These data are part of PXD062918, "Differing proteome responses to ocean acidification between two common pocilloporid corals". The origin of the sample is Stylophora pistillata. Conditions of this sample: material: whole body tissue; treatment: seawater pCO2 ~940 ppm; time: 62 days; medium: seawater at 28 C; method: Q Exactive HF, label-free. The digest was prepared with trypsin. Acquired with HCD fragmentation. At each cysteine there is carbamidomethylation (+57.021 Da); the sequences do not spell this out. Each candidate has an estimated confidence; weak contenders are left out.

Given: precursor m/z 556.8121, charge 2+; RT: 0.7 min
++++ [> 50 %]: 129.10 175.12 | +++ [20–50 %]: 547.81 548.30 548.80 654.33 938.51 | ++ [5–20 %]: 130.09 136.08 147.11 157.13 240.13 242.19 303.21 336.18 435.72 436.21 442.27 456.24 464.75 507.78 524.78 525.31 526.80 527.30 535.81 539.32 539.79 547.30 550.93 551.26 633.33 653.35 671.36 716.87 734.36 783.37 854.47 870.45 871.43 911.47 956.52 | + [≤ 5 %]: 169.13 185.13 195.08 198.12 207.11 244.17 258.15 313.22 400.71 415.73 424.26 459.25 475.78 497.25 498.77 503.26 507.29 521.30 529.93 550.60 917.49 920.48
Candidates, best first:
1) ALKEPQRDR	99%
Mods: none; Elemental formula: C46H81N17O15; Theoretical neutral mass: 1111.6098 Da; Explained intensity: 49%; Bonds covered: 6 of 8; Source protein: Large ribosomal subunit protein uL11 (Rpl12, A0A2B4SW62); Protein positions: 84-92; Organism: Stylophora pistillata; Neutral mass: 1111.610 Da; Order not fixed by the main ion series: Q6-D8
Assigned peaks: 157.13 = a2, 175.12 = y1, 185.13 = b2, 240.13 = internal-KE-H2O, 242.19 = internal-LK, 258.15 = internal-KE, 313.22 = b3, 336.18 = y5++, 400.71 = y6++, 424.26 = b4-H2O, 442.27 = b4, 456.24 = y7-NH3++, 464.75 = y7++, 497.25 = internal-PQRD, 521.30 = y8++, 539.32 = b5, 547.81 = precursor-H2O++, 548.30 = precursor-NH3++, 653.35 = y5-H2O, 654.33 = y5-NH3, 671.36 = y5, 783.37 = y6-NH3, 911.47 = y7-NH3, 938.51 = b8